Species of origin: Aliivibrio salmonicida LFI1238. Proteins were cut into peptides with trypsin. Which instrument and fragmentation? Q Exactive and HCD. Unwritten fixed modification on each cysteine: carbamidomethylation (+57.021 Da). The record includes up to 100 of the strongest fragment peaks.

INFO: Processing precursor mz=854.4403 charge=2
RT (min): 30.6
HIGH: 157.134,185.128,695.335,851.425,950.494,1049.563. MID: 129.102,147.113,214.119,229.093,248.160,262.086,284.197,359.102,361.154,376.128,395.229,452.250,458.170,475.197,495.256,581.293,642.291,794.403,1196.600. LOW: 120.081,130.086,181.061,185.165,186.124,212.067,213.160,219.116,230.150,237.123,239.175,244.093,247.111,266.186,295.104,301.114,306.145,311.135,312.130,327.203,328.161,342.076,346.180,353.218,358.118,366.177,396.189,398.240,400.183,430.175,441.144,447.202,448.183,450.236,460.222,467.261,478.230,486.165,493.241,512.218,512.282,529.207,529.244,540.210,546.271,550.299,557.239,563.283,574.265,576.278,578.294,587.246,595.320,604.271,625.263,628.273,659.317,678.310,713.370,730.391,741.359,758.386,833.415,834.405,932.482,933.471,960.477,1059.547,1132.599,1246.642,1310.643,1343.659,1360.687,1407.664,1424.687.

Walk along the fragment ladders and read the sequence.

The precursor at m/z 854.4403, charge 2+, has a neutral mass of 1706.866 Da.

y series, read from the C-terminus, starting from water plus a proton (19.018):
y1 147.113: +128.095 = K
y2 248.160: +101.047 = T
y3 395.229: +147.069 = F
y4 452.250: +57.021 = G
y5 581.293: +129.043 = E
y6 695.335: +114.042 = N
y7 794.403: +99.068 = V
y8 851.425: +57.022 = G
y9 950.494: +99.069 = V
y10 1049.563: +99.069 = V
y11 1196.600: +147.037 = M(+15.99)
y12 1310.643: +114.043 = N
y13 1424.687: +114.044 = N
From the last y ion to the whole peptide (MH+): 283.19 = a stretch of undetermined residues

The b ladder begins at 1.007 (a proton) and is read from the N-terminus:
b2 185.128: +184.121 = a mass that would fit A + L/I
b3 284.197: +99.069 = V
b4 398.240: +114.043 = N
b5 512.282: +114.042 = N
b6 659.317: +147.035 = M(+15.99)
b7 758.386: +99.069 = V

These singly charged ions give only part of the sequence: <gap 184.121>VNNM(ox)VVGVNEGFTK.

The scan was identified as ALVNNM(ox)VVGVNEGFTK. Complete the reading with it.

AL weighs 184.121, for the gap of 184.121.
Calculated mass 1706.866 Da; observed 1706.866 Da.

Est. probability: 99%
Peak assignments:
120.081  Imm-F
129.102  y1-H2O
130.086  y1-NH3
147.113  y1
157.134  a2
185.128  b2
185.165  LV-CO internal
186.124  VN-CO internal
213.160  LV internal
214.119  VN internal
219.116  M(ox)V-CO internal
229.093  NN internal
230.150  y2-H2O
244.093  NE internal
247.111  M(ox)V internal
248.160  y2
262.086  NM(ox) internal
266.186  b3-H2O
284.197  b3
301.114  NEG internal
306.145  GFT internal
327.203  LVN internal
328.161  VNN internal
346.180  M(ox)VV internal
361.154  NM(ox)V internal
376.128  NNM(ox) internal
395.229  y3
398.240  b4
400.183  GVNE internal
448.183  NEGF internal
452.250  y4
460.222  NM(ox)VV internal
475.197  VNNM(ox) internal
495.256  b5-NH3
512.282  b5
563.283  y5-H2O
581.293  y5
595.320  b6-CH4SO
642.291  b6-NH3
659.317  b6
678.310  y6-NH3
695.335  y6
730.391  a7
741.359  b7-NH3
758.386  b7
794.403  y7
833.415  y8-H2O
834.405  y8-NH3
851.425  y8
932.482  y9-H2O
933.471  y9-NH3
950.494  y9
1049.563  y10
1132.599  y11-CH4SO
1196.600  y11
1246.642  y12-CH4SO
1310.643  y12
1360.687  y13-CH4SO
1407.664  y13-NH3
1424.687  y13